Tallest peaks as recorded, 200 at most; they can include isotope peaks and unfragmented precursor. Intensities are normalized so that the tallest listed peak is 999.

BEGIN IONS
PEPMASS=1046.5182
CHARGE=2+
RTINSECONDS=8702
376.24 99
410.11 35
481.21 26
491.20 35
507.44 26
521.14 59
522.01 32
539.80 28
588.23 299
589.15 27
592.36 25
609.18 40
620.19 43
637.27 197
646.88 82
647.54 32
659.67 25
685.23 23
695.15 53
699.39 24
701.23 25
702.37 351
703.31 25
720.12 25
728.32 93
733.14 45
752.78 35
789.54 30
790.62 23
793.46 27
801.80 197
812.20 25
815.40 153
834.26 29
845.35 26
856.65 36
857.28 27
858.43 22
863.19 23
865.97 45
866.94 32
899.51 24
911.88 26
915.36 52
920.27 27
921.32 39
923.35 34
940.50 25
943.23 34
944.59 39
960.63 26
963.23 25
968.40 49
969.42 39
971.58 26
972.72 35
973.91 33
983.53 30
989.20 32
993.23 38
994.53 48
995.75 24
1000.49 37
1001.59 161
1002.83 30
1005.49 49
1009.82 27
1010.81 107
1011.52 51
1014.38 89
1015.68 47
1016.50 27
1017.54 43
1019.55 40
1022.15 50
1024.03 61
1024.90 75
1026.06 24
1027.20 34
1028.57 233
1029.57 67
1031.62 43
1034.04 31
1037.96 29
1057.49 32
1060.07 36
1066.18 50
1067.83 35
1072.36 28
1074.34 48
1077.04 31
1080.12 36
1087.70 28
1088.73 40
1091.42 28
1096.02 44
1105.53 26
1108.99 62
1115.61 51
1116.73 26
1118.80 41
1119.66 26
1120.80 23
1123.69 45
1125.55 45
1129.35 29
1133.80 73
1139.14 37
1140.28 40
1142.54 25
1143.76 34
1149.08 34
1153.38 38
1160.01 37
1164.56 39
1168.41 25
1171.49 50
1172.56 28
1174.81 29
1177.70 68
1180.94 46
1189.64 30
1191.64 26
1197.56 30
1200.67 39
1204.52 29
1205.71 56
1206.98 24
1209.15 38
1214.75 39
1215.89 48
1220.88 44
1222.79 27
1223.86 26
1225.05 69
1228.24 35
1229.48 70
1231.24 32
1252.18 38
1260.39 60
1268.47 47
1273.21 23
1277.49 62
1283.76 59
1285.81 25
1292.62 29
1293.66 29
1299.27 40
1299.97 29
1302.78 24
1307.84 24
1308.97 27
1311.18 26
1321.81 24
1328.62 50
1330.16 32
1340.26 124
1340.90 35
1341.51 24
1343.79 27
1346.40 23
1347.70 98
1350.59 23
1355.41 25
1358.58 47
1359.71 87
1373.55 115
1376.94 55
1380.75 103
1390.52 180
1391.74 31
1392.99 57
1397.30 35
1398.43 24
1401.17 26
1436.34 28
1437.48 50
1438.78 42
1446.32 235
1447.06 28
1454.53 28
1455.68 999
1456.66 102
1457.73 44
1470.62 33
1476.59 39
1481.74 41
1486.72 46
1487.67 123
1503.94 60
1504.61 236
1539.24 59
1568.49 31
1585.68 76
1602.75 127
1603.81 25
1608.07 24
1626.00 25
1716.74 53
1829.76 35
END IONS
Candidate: FDVQFPENNWINPDK(tmt)
ID confidence: 0.99
Modifications: a TMT 6/10/11-plex tag on K15; Precursor mass error: -2.2 ppm; Protein match: DnaJ homolog subfamily A member 2 (DNAJA2, O60884); Position in protein: 333-347; Precursor neutral mass: 2091.022 Da; Order taken from the database: F1-Q4, P6-N8
Ions assigned:
  376.24 y(1)
  491.20 y(2)
  588.23 y(3)
  589.15 y(3) isotope
  620.19 b(5)-NH3
  637.27 b(5)
  702.37 y(4)
  703.31 y(4) isotope
  728.32 y(10)++
  801.80 y(11)++
  815.40 y(5)
  845.35 b(7)-H2O
  983.53 y(6)-H2O
  1001.59 y(6)
  1091.42 b(9)
  1115.61 y(7)
  1116.73 y(7) isotope
  1277.49 b(10)
  1373.55 b(11)-NH3
  1390.52 b(11)
  1455.68 y(10)
  1456.66 y(10) isotope
  1487.67 b(12)-NH3
  1504.61 b(12)
  1602.75 y(11)
  1603.81 y(11) isotope
  1716.74 b(14)

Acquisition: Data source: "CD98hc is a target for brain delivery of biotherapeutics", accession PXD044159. The analysed material came from Homo sapiens. Proteins were proteolysed with trypsin. Tandem mass spectra were obtained on Orbitrap Fusion by means of CID fragmentation. Fragment masses are of low resolution, good to about 0.5 m/z.